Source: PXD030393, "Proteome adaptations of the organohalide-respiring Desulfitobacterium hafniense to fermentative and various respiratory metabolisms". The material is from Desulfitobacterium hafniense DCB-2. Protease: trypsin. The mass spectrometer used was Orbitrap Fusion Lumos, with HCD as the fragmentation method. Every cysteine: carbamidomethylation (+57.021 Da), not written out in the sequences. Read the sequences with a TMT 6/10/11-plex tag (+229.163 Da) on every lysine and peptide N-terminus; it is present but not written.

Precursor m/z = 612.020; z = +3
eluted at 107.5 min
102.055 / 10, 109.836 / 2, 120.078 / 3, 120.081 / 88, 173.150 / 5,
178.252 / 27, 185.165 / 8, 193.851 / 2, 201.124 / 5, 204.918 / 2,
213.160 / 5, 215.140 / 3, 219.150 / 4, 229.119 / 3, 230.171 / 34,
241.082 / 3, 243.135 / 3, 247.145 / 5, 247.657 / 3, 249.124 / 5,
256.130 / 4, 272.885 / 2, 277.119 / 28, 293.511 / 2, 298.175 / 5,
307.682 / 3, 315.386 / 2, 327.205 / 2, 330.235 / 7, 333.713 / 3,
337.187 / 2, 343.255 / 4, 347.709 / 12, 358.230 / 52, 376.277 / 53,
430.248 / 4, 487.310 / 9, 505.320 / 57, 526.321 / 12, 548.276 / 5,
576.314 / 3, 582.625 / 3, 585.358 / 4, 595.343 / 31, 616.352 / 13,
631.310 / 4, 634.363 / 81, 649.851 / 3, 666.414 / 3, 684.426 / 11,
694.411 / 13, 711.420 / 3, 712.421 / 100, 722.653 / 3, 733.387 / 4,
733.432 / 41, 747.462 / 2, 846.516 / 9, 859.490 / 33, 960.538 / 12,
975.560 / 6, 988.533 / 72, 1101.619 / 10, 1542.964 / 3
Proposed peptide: QPASVFQ[Deamidated]LVEEK, 0.99
PTMs: deamidation on Q7; Chemical formula: C78[13C]8H138N16[15N]2O25; Theoretical neutral mass: 1833.0290 Da
Fragment ions: 376.277 = y1, 505.320 = y2, 634.363 = y3, 733.432 = y4, 846.516 = y5, 975.560 = y6, 358.230 = b1, 526.321 = b3, 712.421 = b5, 859.490 = b6, 988.533 = b7, 1101.619 = b8, 487.310 = y2-H2O, 616.352 = y3-H2O, 595.343 = b4-H2O, 694.411 = b5-H2O, 330.235 = a1, 684.426 = a5, 960.538 = a7, 185.165 = internal LV-CO, 201.124 = internal VE-CO, 213.160 = internal LV, 215.140 = internal Q[Deamidated]L-CO, 219.150 = internal VF-CO, 229.119 = internal VE, 243.135 = internal Q[Deamidated]L, 247.145 = internal VF, 249.124 = internal FQ[Deamidated]-CO, 256.130 = internal PAS, 277.119 = internal FQ[Deamidated], 631.310 = internal PASVFQ[Deamidated], 102.055 = imm. E, 120.081 = imm. F, 230.171 = intact tag